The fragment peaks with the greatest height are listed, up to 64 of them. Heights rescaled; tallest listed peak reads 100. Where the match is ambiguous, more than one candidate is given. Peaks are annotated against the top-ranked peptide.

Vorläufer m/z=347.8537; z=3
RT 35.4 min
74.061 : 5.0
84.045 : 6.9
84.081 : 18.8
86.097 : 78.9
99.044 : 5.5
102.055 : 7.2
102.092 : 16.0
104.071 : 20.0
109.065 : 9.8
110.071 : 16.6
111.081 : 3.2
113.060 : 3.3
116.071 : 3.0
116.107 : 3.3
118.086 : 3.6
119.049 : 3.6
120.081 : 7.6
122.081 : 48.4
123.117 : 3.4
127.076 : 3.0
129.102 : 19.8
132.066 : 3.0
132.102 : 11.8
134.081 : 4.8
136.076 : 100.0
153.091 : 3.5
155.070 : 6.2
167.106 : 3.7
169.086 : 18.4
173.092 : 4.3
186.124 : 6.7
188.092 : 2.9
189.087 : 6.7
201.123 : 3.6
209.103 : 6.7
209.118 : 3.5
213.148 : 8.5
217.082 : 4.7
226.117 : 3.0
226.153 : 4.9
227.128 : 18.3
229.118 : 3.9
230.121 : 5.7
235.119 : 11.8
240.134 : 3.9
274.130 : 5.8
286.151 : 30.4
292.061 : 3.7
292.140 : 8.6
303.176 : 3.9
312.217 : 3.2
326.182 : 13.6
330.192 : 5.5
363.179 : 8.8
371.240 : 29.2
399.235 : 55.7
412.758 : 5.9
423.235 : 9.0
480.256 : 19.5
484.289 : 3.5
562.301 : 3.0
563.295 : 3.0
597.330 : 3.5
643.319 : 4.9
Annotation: [(118.086, "y1"), (326.182, "y3"), (423.235, "y4"), (480.256, "y5"), (643.319, "y6"), (286.151, "b2"), (399.235, "b3"), (562.301, "b4"), (371.240, "a3"), (209.103, "HA internal"), (235.119, "PH internal"), (292.140, "GPH internal"), (363.179, "GPHA internal"), (84.045, "E-H2O immonium"), (86.097, "L/I immonium"), (102.055, "E immonium"), (110.071, "H immonium"), (136.076, "Y immonium")]
Peptide: REIYGPHAV, probability 99%
Modified residues: none; Formula: C47H72N14O13; Calculated monoisotopic mass: 1040.5403 Da; Error: -1.0 ppm; Share of listed intensity explained: 55%; Bonds covered: 6 of 8; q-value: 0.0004; Protein: Protein mono-ADP-ribosyltransferase PARP8 (PARP8, Q8N3A8); Protein positions: 162-170; Neutral mass: 1040.539 Da

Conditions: Sample origin: Homo sapiens. Sample details: strain: HMy2.C1R transfected with HLA-B*40:02; material: B lymphoblastoid cells; extract: HLA class I-bound peptides (W6/32 immunoaffinity, acid elution). Which protease was used? None; the peptides were measured undigested. Recorded with HCD fragmentation (instrument: Q Exactive).